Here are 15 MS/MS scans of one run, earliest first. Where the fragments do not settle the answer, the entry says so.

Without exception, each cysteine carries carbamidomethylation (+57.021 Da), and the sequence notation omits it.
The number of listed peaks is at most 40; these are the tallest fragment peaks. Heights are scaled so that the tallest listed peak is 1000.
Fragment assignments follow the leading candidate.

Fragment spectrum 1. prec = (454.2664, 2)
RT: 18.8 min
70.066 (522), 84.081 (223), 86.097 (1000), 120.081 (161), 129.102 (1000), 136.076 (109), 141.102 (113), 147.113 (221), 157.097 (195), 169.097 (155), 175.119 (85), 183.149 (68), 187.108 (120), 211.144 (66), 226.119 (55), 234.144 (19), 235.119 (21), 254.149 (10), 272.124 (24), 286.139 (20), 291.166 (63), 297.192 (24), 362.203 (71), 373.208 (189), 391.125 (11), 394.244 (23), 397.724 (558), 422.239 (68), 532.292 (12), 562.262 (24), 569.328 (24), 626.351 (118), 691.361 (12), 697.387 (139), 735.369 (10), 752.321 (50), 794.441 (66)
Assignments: 147.11 y1+, 373.21 y3+, 569.33 y5+, 626.35 y6+, 697.39 y7+, 794.44 y8+, 397.72 y8++, 211.14 b2+, 129.10 y1-H2O+, 183.15 a2+, 141.10 internal PA-CO, 169.10 internal PA, 226.12 internal PAG, 254.15 internal GPV, 422.24 internal PAGPV, 70.07 immonium P, 84.08 immonium K-NH3, 86.10 immonium L/I
Proposed peptides:
  IPAGPVPEK [0.95]
Formula: C42H70N10O12
Mass error: +0.9 ppm

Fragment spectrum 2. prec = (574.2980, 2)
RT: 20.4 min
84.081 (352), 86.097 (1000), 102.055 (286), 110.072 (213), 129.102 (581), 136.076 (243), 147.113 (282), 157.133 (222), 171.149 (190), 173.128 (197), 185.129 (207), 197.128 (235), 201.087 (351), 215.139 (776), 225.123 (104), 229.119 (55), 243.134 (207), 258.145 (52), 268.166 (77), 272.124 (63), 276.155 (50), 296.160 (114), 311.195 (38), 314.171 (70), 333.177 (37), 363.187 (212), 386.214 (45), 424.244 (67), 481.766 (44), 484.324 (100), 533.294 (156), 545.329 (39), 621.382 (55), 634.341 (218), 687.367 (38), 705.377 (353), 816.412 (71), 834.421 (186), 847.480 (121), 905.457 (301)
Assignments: 147.11 y1+, 276.16 y2+, 363.19 y3+, 533.29 y5+, 634.34 y6+, 705.38 y7+, 834.42 y8+, 905.46 y9+, 243.13 b2+, 314.17 b3+, 129.10 y1-H2O+, 258.15 y2-H2O+, 687.37 y7-H2O+, 816.41 y8-H2O+, 225.12 b2-H2O+, 296.16 b3-H2O+, 102.06 a1+, 215.14 a2+, 157.13 internal LA-CO, 185.13 internal LA, 201.09 internal AE, 272.12 internal AEA, 84.08 immonium K-NH3, 86.10 immonium L/I
Proposed peptides:
  ELAEATGISEK [0.99]
Formula: C48H82N12O20
Mass error: +4.0 ppm

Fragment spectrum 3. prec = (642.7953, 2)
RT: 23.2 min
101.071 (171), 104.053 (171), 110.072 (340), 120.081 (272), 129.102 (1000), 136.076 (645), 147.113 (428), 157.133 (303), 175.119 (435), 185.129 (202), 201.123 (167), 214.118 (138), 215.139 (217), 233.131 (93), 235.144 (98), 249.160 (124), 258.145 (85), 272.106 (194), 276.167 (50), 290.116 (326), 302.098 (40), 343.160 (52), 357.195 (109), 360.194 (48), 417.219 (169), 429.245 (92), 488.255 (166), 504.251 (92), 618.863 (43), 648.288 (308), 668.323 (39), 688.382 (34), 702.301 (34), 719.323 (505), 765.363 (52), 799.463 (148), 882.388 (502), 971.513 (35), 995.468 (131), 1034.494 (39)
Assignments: 175.12 y1+, 360.19 y3+, 417.22 y4+, 488.26 y5+, 648.29 y6+, 719.32 y7+, 882.39 y8+, 995.47 y9+, 290.12 b3+, 702.30 y7-NH3+, 272.11 b3-H2O+, 215.14 internal TI, 104.05 immonium M, 136.08 immonium Y
Proposed peptides:
  MGTIYACAGANR [0.99]
Formula: C52H85N17O17S2
Mass error: +0.8 ppm

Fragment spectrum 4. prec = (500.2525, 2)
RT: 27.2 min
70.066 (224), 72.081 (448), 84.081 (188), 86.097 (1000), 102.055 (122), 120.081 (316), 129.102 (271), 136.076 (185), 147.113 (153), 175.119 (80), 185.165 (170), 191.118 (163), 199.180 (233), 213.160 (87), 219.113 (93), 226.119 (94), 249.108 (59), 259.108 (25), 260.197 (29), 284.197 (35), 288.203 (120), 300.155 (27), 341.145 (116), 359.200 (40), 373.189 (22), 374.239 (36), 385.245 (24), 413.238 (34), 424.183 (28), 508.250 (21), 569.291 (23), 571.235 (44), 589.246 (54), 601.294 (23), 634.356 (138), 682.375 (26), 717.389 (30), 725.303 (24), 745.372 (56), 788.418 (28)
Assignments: 147.11 y1+, 260.20 y2+, 374.24 y4+, 634.36 y6+, 219.11 b2+, 129.10 y1-H2O+, 717.39 y7-CH4SO+, 191.12 a2+, 70.07 immonium P, 84.08 immonium K-NH3, 86.10 immonium L/I, 120.08 immonium F, 136.08 immonium Y
Proposed peptides:
  AFM(+15.99)PYGGIK [0.75]

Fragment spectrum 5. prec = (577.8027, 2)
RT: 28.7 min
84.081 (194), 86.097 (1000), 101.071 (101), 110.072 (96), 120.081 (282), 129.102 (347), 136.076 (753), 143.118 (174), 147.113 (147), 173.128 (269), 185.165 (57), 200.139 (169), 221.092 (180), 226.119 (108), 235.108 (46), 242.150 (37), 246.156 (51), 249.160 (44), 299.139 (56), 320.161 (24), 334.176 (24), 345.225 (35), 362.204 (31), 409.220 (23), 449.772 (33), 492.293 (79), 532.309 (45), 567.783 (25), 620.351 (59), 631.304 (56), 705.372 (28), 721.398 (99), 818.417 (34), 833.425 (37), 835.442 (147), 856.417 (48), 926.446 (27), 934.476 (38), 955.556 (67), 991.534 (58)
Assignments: 246.16 y2+, 345.23 y3+, 492.29 y4+, 620.35 y5+, 721.40 y6+, 835.44 y7+, 991.53 y9+, 221.09 b2+, 320.16 b3+, 818.42 y7-NH3+, 409.22 y7-H2O++, 101.07 immonium Q, 120.08 immonium F, 136.08 immonium Y
Proposed peptides:
  YGVNTQFVAR [0.99]
Formula: C52H79N15O15
Mass error: +2.5 ppm

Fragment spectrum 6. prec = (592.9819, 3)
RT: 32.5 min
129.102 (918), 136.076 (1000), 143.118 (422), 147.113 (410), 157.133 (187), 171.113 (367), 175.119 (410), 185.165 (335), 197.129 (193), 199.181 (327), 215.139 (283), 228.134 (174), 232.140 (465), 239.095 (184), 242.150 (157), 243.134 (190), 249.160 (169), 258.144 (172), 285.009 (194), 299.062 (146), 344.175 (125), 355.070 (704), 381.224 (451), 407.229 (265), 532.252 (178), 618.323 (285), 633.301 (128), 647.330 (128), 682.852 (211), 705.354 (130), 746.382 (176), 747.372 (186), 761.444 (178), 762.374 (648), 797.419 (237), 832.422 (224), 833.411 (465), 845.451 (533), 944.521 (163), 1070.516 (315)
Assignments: 175.12 y1+, 232.14 y2+, 618.32 y6+, 705.35 y7+, 762.37 y8+, 833.41 y9+, 746.38 b7+, 845.45 b8+, 944.52 b9+, 344.18 y7-H2O++, 228.13 internal VAG
Proposed peptides:
  KQFLGDGVVAGSGTIDGR [0.90]
Formula: C76H125N23O26
Mass error: +4.1 ppm

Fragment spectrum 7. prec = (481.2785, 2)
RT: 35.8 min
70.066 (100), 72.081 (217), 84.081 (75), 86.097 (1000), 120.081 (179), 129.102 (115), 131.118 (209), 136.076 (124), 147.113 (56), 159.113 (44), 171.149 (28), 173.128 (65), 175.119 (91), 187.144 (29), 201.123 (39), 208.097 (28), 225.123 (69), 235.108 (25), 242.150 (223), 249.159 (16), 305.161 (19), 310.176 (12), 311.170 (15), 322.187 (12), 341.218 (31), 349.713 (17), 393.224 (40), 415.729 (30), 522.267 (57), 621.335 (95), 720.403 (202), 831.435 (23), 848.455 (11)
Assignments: 175.12 y1+, 322.19 y2+, 393.22 y3+, 522.27 y4+, 621.34 y5+, 311.17 y5++, 720.40 y6+, 848.46 y7+, 242.15 b2+, 341.22 b3+, 305.16 y2-NH3+, 831.44 y7-NH3+, 415.73 y7-H2O++, 225.12 b2-NH3+, 72.08 immonium V, 86.10 immonium L/I, 120.08 immonium F
Proposed peptides:
  LQVVEAFR [0.99]
Formula: C44H72N12O12
Mass error: +3.3 ppm

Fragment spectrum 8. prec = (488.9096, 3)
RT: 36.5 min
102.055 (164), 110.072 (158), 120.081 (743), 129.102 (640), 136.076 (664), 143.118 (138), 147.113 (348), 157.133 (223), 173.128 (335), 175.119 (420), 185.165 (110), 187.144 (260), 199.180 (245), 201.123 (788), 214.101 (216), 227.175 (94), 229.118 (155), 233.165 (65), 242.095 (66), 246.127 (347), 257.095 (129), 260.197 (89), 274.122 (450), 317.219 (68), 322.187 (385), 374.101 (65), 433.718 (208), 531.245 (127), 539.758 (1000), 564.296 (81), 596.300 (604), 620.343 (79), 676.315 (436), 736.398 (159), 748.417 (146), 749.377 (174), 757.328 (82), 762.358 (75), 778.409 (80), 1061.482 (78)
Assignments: 175.12 y1+, 322.19 y2+, 433.72 y6++, 539.76 y8++, 596.30 y9++, 676.32 y10++, 274.12 b2+, 1061.48 y8-NH3+, 531.25 y8-NH3++, 246.13 a2+, 757.33 internal PDRVCE, 102.06 immonium E, 120.08 immonium F
Proposed peptides:
  LCIPDRVCEFR [0.98]
Formula: C62H101N19O18S2
Mass error: +3.8 ppm

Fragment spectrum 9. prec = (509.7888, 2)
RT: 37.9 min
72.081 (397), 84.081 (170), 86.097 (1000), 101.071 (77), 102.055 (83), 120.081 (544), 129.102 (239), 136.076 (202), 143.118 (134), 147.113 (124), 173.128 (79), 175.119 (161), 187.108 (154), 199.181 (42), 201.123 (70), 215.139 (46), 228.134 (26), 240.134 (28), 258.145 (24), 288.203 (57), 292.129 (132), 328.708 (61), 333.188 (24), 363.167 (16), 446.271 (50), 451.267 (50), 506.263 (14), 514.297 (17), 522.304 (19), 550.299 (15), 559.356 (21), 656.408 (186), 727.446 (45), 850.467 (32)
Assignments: 175.12 y1+, 333.19 y3+, 446.27 y4+, 559.36 y5+, 656.41 y6+, 328.71 y6++, 727.45 y7+, 292.13 b3+, 363.17 b4+, 86.10 immonium L/I, 120.08 immonium F
Proposed peptides:
  SGFAPIIGTR [0.95]
Formula: C46H75N13O13
Mass error: +2.3 ppm

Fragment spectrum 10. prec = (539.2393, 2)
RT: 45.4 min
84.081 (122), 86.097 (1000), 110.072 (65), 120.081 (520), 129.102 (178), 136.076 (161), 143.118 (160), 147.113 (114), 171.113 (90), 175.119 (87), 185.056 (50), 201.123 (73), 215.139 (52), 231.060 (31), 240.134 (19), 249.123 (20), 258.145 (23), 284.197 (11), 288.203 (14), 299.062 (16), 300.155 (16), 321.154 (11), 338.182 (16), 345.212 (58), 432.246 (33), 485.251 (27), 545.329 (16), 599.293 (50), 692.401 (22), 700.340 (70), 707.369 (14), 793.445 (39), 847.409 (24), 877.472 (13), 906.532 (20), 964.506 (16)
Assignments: 175.12 y1+, 338.18 y2+, 485.25 y3+, 599.29 y4+, 700.34 y5+, 847.41 y6+, 231.06 b2+, 321.15 y2-NH3+, 120.08 immonium F, 136.08 immonium Y
Proposed peptides:
  DDFTNFYR [0.90]
Formula: C49H64N12O16
Mass error: +7.2 ppm

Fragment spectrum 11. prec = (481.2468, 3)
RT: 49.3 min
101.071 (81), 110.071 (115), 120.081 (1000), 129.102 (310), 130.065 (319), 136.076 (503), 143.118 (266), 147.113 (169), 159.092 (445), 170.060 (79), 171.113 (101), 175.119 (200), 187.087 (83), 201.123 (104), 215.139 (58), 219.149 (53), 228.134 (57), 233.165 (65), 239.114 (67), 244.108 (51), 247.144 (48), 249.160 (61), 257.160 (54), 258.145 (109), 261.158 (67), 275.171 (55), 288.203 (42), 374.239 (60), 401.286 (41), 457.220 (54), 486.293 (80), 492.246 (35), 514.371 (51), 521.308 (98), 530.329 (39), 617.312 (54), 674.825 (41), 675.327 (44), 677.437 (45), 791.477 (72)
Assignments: 147.11 y1+, 275.17 y2+, 374.24 y3+, 521.31 y4+, 261.16 y4++, 492.25 b4+, 129.10 y1-H2O+, 257.16 y2-H2O+, 258.15 y2-NH3+, 219.15 internal FV-CO, 228.13 internal VQ, 244.11 internal WG, 247.14 internal FV, 101.07 immonium Q, 120.08 immonium F, 136.08 immonium Y, 159.09 immonium W
Proposed peptides:
  KYEAWGWFVQK [0.85]
Formula: C72H96N16O16
Mass error: -0.3 ppm

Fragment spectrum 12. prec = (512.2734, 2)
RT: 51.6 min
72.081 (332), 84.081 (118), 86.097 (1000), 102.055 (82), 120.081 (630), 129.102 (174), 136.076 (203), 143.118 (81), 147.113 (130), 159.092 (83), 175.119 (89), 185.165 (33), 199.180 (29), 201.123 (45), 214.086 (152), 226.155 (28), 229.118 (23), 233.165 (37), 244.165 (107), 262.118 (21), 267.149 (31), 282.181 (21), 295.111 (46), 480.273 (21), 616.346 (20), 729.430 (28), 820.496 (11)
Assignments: 147.11 y1+, 244.17 y2+, 616.35 y5+, 729.43 y6+, 295.11 b2+, 129.10 y1-H2O+, 226.16 y2-H2O+, 480.27 parent-CH4SO++, 201.12 internal IS, 72.08 immonium V, 84.08 immonium K-NH3, 86.10 immonium L/I, 120.08 immonium F, 159.09 immonium W
Proposed peptides:
  FM(+15.99)ISVWPK [0.50]

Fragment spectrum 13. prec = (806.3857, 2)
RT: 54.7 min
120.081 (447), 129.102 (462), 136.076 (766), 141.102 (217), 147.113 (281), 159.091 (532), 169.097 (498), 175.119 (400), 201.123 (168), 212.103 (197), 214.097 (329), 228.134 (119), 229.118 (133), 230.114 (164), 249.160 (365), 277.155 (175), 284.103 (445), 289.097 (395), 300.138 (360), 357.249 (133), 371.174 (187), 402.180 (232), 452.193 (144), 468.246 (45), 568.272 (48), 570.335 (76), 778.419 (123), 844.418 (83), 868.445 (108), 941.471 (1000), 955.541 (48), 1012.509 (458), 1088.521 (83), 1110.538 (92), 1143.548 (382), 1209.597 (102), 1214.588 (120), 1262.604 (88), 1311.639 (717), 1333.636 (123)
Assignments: 175.12 y1+, 568.27 y4+, 844.42 y6+, 941.47 y7+, 1012.51 y8+, 1143.55 y9+, 1214.59 y10+, 1311.64 y11+, 284.10 b2-NH3+, 452.19 b4-NH3+, 141.10 internal PA-CO, 169.10 internal PA, 212.10 internal NP, 249.16 internal YI-CO, 277.16 internal YI, 300.14 internal PAM, 371.17 internal PAMA, 136.08 immonium Y, 159.09 immonium W
Proposed peptides:
  WNPAMAPYIYTER [0.99]
Formula: C75H106N18O20S
Mass error: +1.1 ppm

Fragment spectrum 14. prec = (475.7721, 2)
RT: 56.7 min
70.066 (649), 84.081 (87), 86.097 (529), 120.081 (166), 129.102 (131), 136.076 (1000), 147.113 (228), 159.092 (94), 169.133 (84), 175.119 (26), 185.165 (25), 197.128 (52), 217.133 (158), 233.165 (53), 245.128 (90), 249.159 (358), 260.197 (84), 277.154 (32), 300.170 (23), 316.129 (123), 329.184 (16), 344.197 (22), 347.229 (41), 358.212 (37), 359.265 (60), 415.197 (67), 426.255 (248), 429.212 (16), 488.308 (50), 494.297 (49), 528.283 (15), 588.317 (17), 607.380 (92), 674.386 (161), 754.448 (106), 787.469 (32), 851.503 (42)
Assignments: 147.11 y1+, 260.20 y2+, 359.27 y3+, 488.31 y4+, 674.39 y5+, 787.47 y6+, 277.15 b2+, 129.10 y1-H2O+, 329.18 y5-NH3++, 249.16 a2+, 300.17 internal LW, 316.13 internal WE, 415.20 internal WEV, 429.21 internal LWE, 528.28 internal LWEV, 84.08 immonium K-NH3, 86.10 immonium L/I, 136.08 immonium Y, 159.09 immonium W
Proposed peptides:
  YLWEVLK [0.95]
Formula: C48H71N9O11
Mass error: +2.5 ppm

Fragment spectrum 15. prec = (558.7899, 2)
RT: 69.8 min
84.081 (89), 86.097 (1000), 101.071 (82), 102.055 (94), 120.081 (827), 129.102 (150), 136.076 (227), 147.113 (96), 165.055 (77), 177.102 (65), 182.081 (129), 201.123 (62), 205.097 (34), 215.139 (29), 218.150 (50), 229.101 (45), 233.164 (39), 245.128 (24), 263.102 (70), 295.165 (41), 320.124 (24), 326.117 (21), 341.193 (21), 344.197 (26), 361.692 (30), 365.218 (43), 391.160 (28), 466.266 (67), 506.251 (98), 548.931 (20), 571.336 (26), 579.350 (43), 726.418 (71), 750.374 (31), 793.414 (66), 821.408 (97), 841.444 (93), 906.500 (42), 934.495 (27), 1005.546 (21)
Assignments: 147.11 y1+, 365.22 y3+, 466.27 y4+, 579.35 y5+, 726.42 y6+, 841.44 y7+, 391.16 b3+, 129.10 y1-H2O+, 215.14 internal LT, 263.10 internal DF, 84.08 immonium K-NH3, 86.10 immonium L/I, 120.08 immonium F
Proposed peptides:
  M(+15.99)KDFLTAFK [0.80]

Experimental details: Enzyme used for proteolysis: trypsin. The experiment used Q Exactive HF as its mass spectrometer.